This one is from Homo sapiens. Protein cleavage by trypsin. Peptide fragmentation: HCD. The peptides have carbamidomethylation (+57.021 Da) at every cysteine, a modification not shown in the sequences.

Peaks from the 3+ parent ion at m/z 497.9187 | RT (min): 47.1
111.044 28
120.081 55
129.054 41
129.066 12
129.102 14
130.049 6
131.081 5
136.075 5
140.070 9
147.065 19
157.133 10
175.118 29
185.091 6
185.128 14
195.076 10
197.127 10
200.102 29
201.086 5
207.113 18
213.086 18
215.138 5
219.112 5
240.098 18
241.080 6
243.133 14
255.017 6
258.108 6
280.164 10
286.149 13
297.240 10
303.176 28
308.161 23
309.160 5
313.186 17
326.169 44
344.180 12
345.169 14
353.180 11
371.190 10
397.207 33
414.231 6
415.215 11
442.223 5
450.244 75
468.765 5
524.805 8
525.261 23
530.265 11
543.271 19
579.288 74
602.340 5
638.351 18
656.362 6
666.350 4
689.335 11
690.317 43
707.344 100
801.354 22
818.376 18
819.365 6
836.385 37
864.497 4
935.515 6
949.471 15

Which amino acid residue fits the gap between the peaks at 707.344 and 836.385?
A residue mass of 129.043, that of glutamine (Q) with deamidation, matches the observed gap of 129.041.

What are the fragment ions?
707.344	y5+
450.244	y3+
579.288	y4+
120.081	immonium F
326.169	b3-H2O+
690.317	y5-NH3+
836.385	y6+
397.207	b4-H2O+
175.118	y1+
200.102	internal AQ
303.176	y2+
525.261	b5-H2O+
543.271	b5+
213.086	b2-H2O+
818.376	y6-H2O+
638.351	b6-H2O+
313.186	internal LAQ
949.471	y7+
243.133	internal LQ[Deamidated]
345.169	y5-H2O++
185.128	internal LA
286.149	y2-NH3+
344.180	b3+
415.215	b4+
689.335	y5-H2O+
530.265	y8-H2O++
197.127	internal TL-H2O
371.190	internal QLQ[Deamidated]
157.133	internal LA-CO
819.365	y6-NH3+
656.362	b6+
414.231	internal TLAQ
258.108	internal Q[Deamidated]Q
215.138	internal TL

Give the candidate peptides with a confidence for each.
- ETLAQLQ[Deamidated]QEFQR (0.99)

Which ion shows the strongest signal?
Identity of m/z 707.344: y5+ - the last 5 residues (QEFQR), charge 1+.

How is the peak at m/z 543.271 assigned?
m/z 543.271 is b5+: the first 5 residues (ETLAQ), charge 1+.